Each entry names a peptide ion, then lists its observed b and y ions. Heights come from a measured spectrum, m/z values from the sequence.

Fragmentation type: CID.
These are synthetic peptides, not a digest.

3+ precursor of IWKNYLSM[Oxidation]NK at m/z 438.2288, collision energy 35
#1 131.081 1 y2(2+)
#2 147.113 2 y1
#3 204.599 1 y3(2+)
#4 248.115 2 y4(2+)
#5 261.156 2 y2
#6 271.658 1 b4(2+)
#7 300.171 13 b2
#8 304.657 3 y5(2+)
#9 353.190 6 b5(2+)
#10 386.189 2 y6(2+)
#11 408.191 5 y3
#12 409.732 28 b6(2+)
#13 428.266 3 b3
#14 443.210 1 y7(2+)
#15 453.248 1 b7(2+)
#16 495.223 83 y4
#17 507.258 86 y8(2+)
#18 526.765 2 b8(2+)
#19 542.309 4 b4
#20 583.787 3 b9(2+)
#21 600.298 100 y9(2+)
#22 608.307 10 y5
#23 705.372 12 b5
#24 771.371 1 y6
#25 818.456 1 b6
#26 885.413 3 y7

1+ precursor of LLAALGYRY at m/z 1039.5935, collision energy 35
#1 298.213 2 b3
#2 338.182 2 y2
#3 369.250 12 b4
#4 482.334 7 b5
#5 501.246 3 y3
#6 539.355 7 b6
#7 558.267 6 y4
#8 671.351 8 y5
#9 702.419 10 b7
#10 742.388 8 y6
#11 813.425 14 y7
#12 858.520 100 b8
#13 926.509 4 y8

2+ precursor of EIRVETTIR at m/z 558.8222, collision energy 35
#1 175.119 4 y1
#2 243.134 1 b2
#3 288.203 1 y2
#4 314.177 1 b5(2+)
#5 359.708 1 y6(2+)
#6 389.251 2 y3
#7 399.235 2 b3
#8 415.224 1 b7(2+)
#9 437.759 1 y7(2+)
#10 490.298 10 y4
#11 494.301 100 y8(2+)
#12 498.303 3 b4
#13 619.341 6 y5
#14 627.346 6 b5
#15 718.409 8 y6
#16 728.394 2 b6
#17 829.441 4 b7
#18 874.510 1 y7
#19 942.525 8 b8
#20 987.595 1 y8

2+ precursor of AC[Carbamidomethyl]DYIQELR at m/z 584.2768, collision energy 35
#1 175.119 5 y1
#2 232.075 15 b2
#3 273.156 1 y4(2+)
#4 288.203 14 y2
#5 347.102 19 b3
#6 411.229 1 y6(2+)
#7 417.246 32 y3
#8 468.743 1 y7(2+)
#9 510.165 21 b4
#10 545.304 63 y4
#11 548.758 22 y8(2+)
#12 623.249 31 b5
#13 658.388 41 y5
#14 751.308 14 b6
#15 821.452 34 y6
#16 880.351 11 b7
#17 936.479 100 y7
#18 993.435 16 b8
#19 1096.509 1 y8

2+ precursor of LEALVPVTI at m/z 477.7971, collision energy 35
#1 233.150 5 y2
#2 243.134 55 b2
#3 314.171 1 b3
#4 332.218 1 y3
#5 427.255 1 b4
#6 429.271 1 y4
#7 526.324 1 b5
#8 528.339 1 y5
#9 623.376 1 b6
#10 641.423 1 y6
#11 712.460 100 y7
#12 722.445 1 b7
#13 823.492 16 b8
#14 841.503 6 y8

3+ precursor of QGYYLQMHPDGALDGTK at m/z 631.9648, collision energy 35
#1 186.087 1 b2
#2 248.160 1 y2
#3 267.150 1 y5(2+)
#4 302.669 1 y6(2+)
#5 305.182 20 y3
#6 331.179 1 y7(2+)
#7 349.151 4 b3
#8 420.209 1 y4
#9 437.219 23 y9(2+)
#10 505.749 42 y10(2+)
#11 511.232 2 b8(2+)
#12 512.214 2 b4
#13 533.293 3 y5
#14 559.758 1 b9(2+)
#15 571.269 35 y11(2+)
#16 617.271 12 b10(2+)
#17 635.298 1 y12(2+)
#18 661.352 10 y7
#19 681.301 1 b12(2+)
#20 691.840 100 y13(2+)
#21 753.357 1 b6
#22 773.372 50 y14(2+)
#23 776.378 2 y8
#24 795.356 4 b14(2+)
#25 823.867 1 b15(2+)
#26 854.904 42 y15(2+)
#27 873.431 41 y9
#28 874.391 25 b16(2+)
#29 883.414 12 y16(2+)
#30 884.397 3 b7
#31 1010.490 5 y10
#32 1021.456 1 b8
#33 1118.509 1 b9
#34 1141.531 1 y11

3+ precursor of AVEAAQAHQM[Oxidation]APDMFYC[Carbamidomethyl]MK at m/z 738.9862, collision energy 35
#1 278.153 1 y2
#2 300.155 3 b3
#3 301.127 1 y4(2+)
#4 371.193 4 b4
#5 438.184 4 y3
#6 440.182 3 y6(2+)
#7 442.230 5 b5
#8 527.243 7 b10(2+)
#9 546.222 26 y8(2+)
#10 562.761 10 b11(2+)
#11 570.288 11 b6
#12 581.740 5 y9(2+)
#13 601.247 12 y4
#14 611.288 6 b12(2+)
#15 641.325 4 b7
#16 655.258 4 y10(2+)
#17 719.287 11 y11(2+)
#18 734.321 1 b14(2+)
#19 748.316 5 y5
#20 778.384 3 b8
#21 787.817 6 y12(2+)
#22 807.856 5 b15(2+)
#23 823.335 19 y13(2+)
#24 879.356 8 y6
#25 887.364 16 y14(2+)
#26 889.387 5 b16(2+)
#27 906.443 4 b9
#28 922.883 35 y15(2+)
#29 958.402 40 y16(2+)
#30 969.403 2 b17(2+)
#31 994.383 3 y7
#32 1022.923 100 y17(2+)
#33 1034.923 5 b18(2+)
#34 1053.478 2 b10
#35 1072.457 1 y18(2+)
#36 1091.436 18 y8
#37 1124.515 9 b11
#38 1162.473 3 y9
#39 1221.568 1 b12
#40 1309.508 1 y10
#41 1437.567 1 y11

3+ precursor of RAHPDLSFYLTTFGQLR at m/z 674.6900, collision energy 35
#1 228.146 4 b2
#2 237.145 1 y4(2+)
#3 288.203 10 y2
#4 289.146 3 b5(2+)
#5 310.679 4 y5(2+)
#6 345.688 7 b6(2+)
#7 361.203 4 y6(2+)
#8 365.204 6 b3
#9 389.204 7 b7(2+)
#10 411.727 4 y7(2+)
#11 416.262 18 y3
#12 462.257 8 b4
#13 462.738 8 b8(2+)
#14 468.269 6 y8(2+)
#15 473.283 86 y4
#16 544.270 90 b9(2+)
#17 549.801 9 y9(2+)
#18 577.284 11 b5
#19 600.812 100 b10(2+)
#20 620.352 64 y5
#21 623.335 12 y10(2+)
#22 651.336 67 b11(2+)
#23 666.851 69 y11(2+)
#24 690.368 5 b6
#25 721.399 37 y6
#26 723.393 8 y12(2+)
#27 775.394 48 b13(2+)
#28 777.400 10 b7
#29 803.904 51 b14(2+)
#30 822.447 56 y7
#31 829.433 7 y14(2+)
#32 867.934 46 b15(2+)
#33 897.962 13 y15(2+)
#34 924.469 48 b8
#35 924.476 48 b16(2+)
#36 933.481 4 y16(2+)
#37 935.531 19 y8
#38 1087.532 13 b9
#39 1098.594 5 y9
#40 1200.616 3 b10
#41 1245.663 1 y10
#42 1301.664 1 b11
#43 1332.695 1 y11
#44 1549.780 1 b13

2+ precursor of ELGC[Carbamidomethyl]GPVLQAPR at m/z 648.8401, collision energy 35
#1 243.134 3 b2
#2 272.172 37 y2
#3 300.155 3 b3
#4 342.214 1 y6(2+)
#5 343.209 76 y3
#6 390.740 4 y7(2+)
#7 419.251 5 y8(2+)
#8 460.186 11 b4
#9 471.267 71 y4
#10 499.266 37 y9(2+)
#11 517.208 10 b5
#12 527.777 71 y10(2+)
#13 584.319 100 y11(2+)
#14 584.352 100 y5
#15 614.260 3 b6
#16 683.420 4 y6
#17 713.329 13 b7
#18 780.473 61 y7
#19 826.413 16 b8
#20 837.494 91 y8
#21 954.471 24 b9
#22 997.525 9 y9
#23 1025.508 18 b10
#24 1054.546 17 y10
#25 1122.561 2 b11
#26 1167.630 1 y11

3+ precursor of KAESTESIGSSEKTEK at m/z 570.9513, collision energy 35
#1 165.095 1 b3(2+)
#2 189.105 1 y3(2+)
#3 200.139 1 b2
#4 208.611 1 b4(2+)
#5 253.153 2 y4(2+)
#6 259.134 1 b5(2+)
#7 276.155 1 y2
#8 323.656 1 b6(2+)
#9 329.182 2 b3
#10 361.190 4 y6(2+)
#11 367.172 3 b7(2+)
#12 377.203 5 y3
#13 404.706 7 y7(2+)
#14 416.214 2 b4
#15 423.714 1 b8(2+)
#16 433.217 20 y8(2+)
#17 452.225 1 b9(2+)
#18 489.759 6 y9(2+)
#19 495.741 1 b10(2+)
#20 505.298 6 y4
#21 517.262 2 b5
#22 533.275 13 y10(2+)
#23 539.257 1 b11(2+)
#24 597.796 1 y11(2+)
#25 603.778 1 b12(2+)
#26 634.341 5 y5
#27 646.304 9 b6
#28 648.320 4 y12(2+)
#29 667.825 1 b13(2+)
#30 691.836 16 y13(2+)
#31 718.349 3 b14(2+)
#32 721.373 11 y6
#33 733.336 24 b7
#34 756.357 35 y14(2+)
#35 782.870 26 b15(2+)
#36 791.876 100 y15(2+)
#37 808.405 14 y7
#38 846.420 8 b8
#39 865.426 46 y8
#40 903.442 4 b9
#41 978.510 2 y9
#42 990.474 1 b10
#43 1065.542 3 y10
#44 1077.506 1 b11
#45 1194.585 1 y11
#46 1206.548 2 b12
#47 1295.633 1 y12
#48 1334.643 1 b13
#49 1382.665 1 y13

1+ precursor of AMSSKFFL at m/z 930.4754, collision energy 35
#1 279.170 1 y2
#2 290.117 1 b3
#3 377.149 4 b4
#4 426.239 1 y3
#5 505.244 23 b5
#6 554.334 6 y4
#7 641.366 9 y5
#8 652.312 74 b6
#9 728.398 13 y6
#10 799.381 100 b7
#11 859.438 1 y7

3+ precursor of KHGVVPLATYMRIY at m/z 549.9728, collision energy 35
#1 182.081 17 y1
#2 226.137 1 y3(2+)
#3 261.163 1 b5(2+)
#4 266.161 2 b2
#5 295.165 5 y2
#6 309.690 5 b6(2+)
#7 323.183 1 b3
#8 366.232 22 b7(2+)
#9 373.189 8 y5(2+)
#10 401.750 36 b8(2+)
#11 422.251 5 b4
#12 423.713 20 y6(2+)
#13 451.266 20 y3
#14 452.274 32 b9(2+)
#15 459.231 22 y7(2+)
#16 521.319 11 b5
#17 533.806 44 b10(2+)
#18 564.299 9 y9(2+)
#19 582.307 52 y4
#20 599.326 15 b11(2+)
#21 613.834 4 y10(2+)
#22 618.372 1 b6
#23 663.368 1 y11(2+)
#24 677.377 20 b12(2+)
#25 731.456 13 b7
#26 733.919 100 b13(2+)
#27 745.370 26 y5
#28 760.408 6 y13(2+)
#29 802.493 13 b8
#30 846.418 19 y6
#31 903.541 4 b9
#32 917.455 17 y7
#33 1030.539 1 y8
#34 1066.604 1 b10
#35 1127.592 1 y9
#36 1226.660 1 y10
#37 1325.729 1 y11

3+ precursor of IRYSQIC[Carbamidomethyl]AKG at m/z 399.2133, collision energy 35
#1 204.134 3 y2
#2 217.132 1 b3(2+)
#3 218.105 11 y4(2+)
#4 260.648 3 b4(2+)
#5 270.192 6 b2
#6 274.647 36 y5(2+)
#7 275.171 36 y3
#8 324.677 32 b5(2+)
#9 338.676 2 y6(2+)
#10 381.219 41 b6(2+)
#11 382.192 3 y7(2+)
#12 433.256 2 b3
#13 435.202 100 y4
#14 461.234 9 b7(2+)
#15 463.724 4 y8(2+)
#16 496.753 3 b8(2+)
#17 520.288 4 b4
#18 541.774 5 y9(2+)
#19 548.286 42 y5
#20 560.800 5 b9(2+)
#21 648.346 39 b5
#22 676.345 1 y6
#23 761.430 3 b6
#24 763.377 1 y7
#25 921.461 1 b7
#26 992.498 1 b8

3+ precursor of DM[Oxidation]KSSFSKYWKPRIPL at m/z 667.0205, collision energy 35
#1 196.086 1 b3(2+)
#2 229.155 6 y2
#3 249.674 1 y4(2+)
#4 263.070 4 b2
#5 283.118 2 b5(2+)
#6 298.200 3 y5(2+)
#7 342.239 3 y3
#8 362.247 2 y6(2+)
#9 391.165 4 b3
#10 400.168 5 b7(2+)
#11 455.287 6 y7(2+)
#12 464.216 3 b8(2+)
#13 478.197 8 b4
#14 498.340 4 y4
#15 536.819 16 y8(2+)
#16 595.393 53 y5
#17 600.866 100 y9(2+)
#18 638.787 46 b10(2+)
#19 644.382 34 y10(2+)
#20 702.834 8 b11(2+)
#21 712.297 2 b6
#22 717.916 6 y11(2+)
#23 723.488 15 y6
#24 751.361 6 b12(2+)
#25 761.432 23 y12(2+)
#26 799.329 8 b7
#27 804.948 81 y13(2+)
#28 829.411 11 b13(2+)
#29 868.996 51 y14(2+)
#30 885.953 7 b14(2+)
#31 909.567 11 y7
#32 927.424 7 b8
#33 934.480 15 b15(2+)
#34 942.514 3 y15(2+)
#35 1072.630 7 y8
#36 1090.487 6 b9
#37 1200.725 1 y9
#38 1276.567 2 b10